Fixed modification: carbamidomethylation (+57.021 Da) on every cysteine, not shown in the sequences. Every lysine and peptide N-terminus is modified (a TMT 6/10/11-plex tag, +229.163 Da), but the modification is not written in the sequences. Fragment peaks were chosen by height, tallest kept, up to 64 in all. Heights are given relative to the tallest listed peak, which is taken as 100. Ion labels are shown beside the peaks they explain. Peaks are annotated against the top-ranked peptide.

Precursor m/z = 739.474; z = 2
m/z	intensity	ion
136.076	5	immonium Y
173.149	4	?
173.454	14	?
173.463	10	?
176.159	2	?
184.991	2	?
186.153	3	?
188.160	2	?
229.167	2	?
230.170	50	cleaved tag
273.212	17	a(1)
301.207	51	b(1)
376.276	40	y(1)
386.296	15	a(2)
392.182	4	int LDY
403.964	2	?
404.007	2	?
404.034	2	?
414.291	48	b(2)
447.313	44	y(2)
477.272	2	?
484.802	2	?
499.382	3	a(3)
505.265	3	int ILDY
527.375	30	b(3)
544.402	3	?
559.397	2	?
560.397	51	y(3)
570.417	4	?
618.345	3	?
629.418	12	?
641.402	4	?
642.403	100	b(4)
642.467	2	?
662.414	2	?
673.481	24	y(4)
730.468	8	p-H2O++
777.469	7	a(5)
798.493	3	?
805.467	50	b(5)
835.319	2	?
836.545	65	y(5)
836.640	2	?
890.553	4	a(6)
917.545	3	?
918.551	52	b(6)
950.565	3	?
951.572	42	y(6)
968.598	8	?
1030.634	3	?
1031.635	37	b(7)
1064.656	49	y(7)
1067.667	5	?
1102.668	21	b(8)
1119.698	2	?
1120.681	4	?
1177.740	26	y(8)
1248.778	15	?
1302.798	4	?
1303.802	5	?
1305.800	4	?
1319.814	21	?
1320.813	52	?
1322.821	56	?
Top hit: AILDYILAK (high, 99%)
Elemental formula: C65[13C]8H122N12[15N]2O17 | Explained intensity: 76% | Backbone bonds with an ion: 8 of 8 | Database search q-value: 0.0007 | From protein: Fibrous sheath-interacting protein 2 (FSIP2, Q5CZC0)
Another precursor seems to contribute: ILGLGDLGVYGMGIPVGK (3+), giving 629.418 (y(4)) | 798.493 (b(6)) | 968.598 (b(8)) | 1067.667 (b(9))

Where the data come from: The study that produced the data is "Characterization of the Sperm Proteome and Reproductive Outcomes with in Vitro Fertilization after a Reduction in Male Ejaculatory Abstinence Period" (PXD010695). The sample under study is from Homo sapiens. The sample: material: sperm from semen; clinical group: normal. The sample was digested using trypsin. MS instrument: Orbitrap Fusion | fragmentation: HCD.